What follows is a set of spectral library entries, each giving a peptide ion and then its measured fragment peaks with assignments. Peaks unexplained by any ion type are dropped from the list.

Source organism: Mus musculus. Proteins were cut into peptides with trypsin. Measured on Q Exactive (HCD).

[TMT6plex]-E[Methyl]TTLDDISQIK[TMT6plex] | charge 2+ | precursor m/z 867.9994
101.071 2 immonium Q
201.124 3 IS internal
229.119 2 LD internal
230.170 100 tag ion
345.234 17 a1
359.249 2 y1-NH3
373.229 32 b1
376.276 51 y1
446.281 5 a2
456.266 2 b2-H2O
474.277 14 b2
489.360 19 y2
547.330 4 a3
557.314 6 b3-H2O
575.324 15 b3
600.392 4 y3-NH3
617.420 8 y3
660.414 4 a4
688.409 6 b4
704.451 17 y4
803.435 23 b5
817.535 17 y5
858.993 3 precursor-H2O^2
859.494 4 precursor-NH3^2
900.452 3 b6-H2O
918.463 39 b6
932.562 13 y6
1031.547 7 b7
1047.588 5 y7
1100.572 2 b8-H2O
1118.578 4 b8
1160.678 3 y8
1228.630 3 b9-H2O
1246.639 4 b9
1261.725 3 y9
1359.721 3 b10
1362.775 4 y10
Assignment confidence: 0.90

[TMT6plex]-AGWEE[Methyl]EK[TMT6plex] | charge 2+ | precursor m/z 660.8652
102.056 2 immonium E
159.092 1 immonium W
230.171 100 tag ion
244.109 1 GW internal
273.213 18 a1
301.208 20 b1
330.235 3 a2
358.229 19 b2
376.276 37 y1
487.309 4 y2-H2O
505.319 10 y2
516.314 18 a3
544.309 13 b3
630.368 1 y3-H2O
645.357 7 a4
648.378 15 y3
673.352 21 b4
759.411 2 y4-H2O
777.419 9 y4
788.414 2 a5
816.410 6 b5
917.459 4 a6
945.454 8 b6
1020.522 10 y6
Assignment confidence: 0.90

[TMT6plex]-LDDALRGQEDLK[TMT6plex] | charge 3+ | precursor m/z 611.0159
112.087 5 immonium R-NH3
186.088 7 GQ internal
214.130 4 RG internal
230.170 100 tag ion
302.098 4 DDA internal
315.260 13 a1
343.255 15 b1
376.276 50 y1
457.269 9 b6^2
458.282 35 b2
489.360 84 y2
573.309 80 b3
604.387 23 y3
614.333 5 b9^2
629.870 37 y9^2
644.346 39 b4
671.845 36 b10^2
687.383 18 y10^2
729.438 6 a5
733.431 10 y4
744.899 5 y11^2
745.398 5 y11^2 13C
757.430 13 b5
896.504 7 b6-NH3
901.481 4 y6-NH3
918.511 17 y6
Assignment confidence: 0.99